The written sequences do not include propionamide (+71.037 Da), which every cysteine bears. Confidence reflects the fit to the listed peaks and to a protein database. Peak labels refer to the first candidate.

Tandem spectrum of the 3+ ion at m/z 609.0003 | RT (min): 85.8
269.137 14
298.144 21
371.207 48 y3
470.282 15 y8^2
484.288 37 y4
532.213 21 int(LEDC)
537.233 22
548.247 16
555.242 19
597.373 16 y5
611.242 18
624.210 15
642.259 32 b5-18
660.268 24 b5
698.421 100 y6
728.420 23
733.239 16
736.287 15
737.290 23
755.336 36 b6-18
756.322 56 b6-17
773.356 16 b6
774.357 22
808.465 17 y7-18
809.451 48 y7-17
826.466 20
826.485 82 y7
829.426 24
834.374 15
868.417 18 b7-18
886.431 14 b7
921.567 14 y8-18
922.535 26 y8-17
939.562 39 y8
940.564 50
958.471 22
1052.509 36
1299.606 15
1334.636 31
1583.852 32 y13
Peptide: QLEDCLILQTLLHSK, high
Error: -1.3 ppm
Explained intensity: 61%
From protein: Rab3 GTPase-activating protein non-catalytic subunit (RAB3GAP2, Q9H2M9)
Protein positions: 892-906
Precursor neutral mass: 1823.979 Da
Stretches of unproven order: Q1-L2, E3-C5, H13-K15

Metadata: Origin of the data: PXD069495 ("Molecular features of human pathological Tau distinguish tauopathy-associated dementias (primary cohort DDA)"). The sample analysed here came from Homo sapiens. The sample: material: cerebral cortex; clinical group: chronic traumatic encephalopathy; extract: sarkosyl-insoluble fraction. Protease for the digest: trypsin. The instrument in this experiment was timsTOF Pro.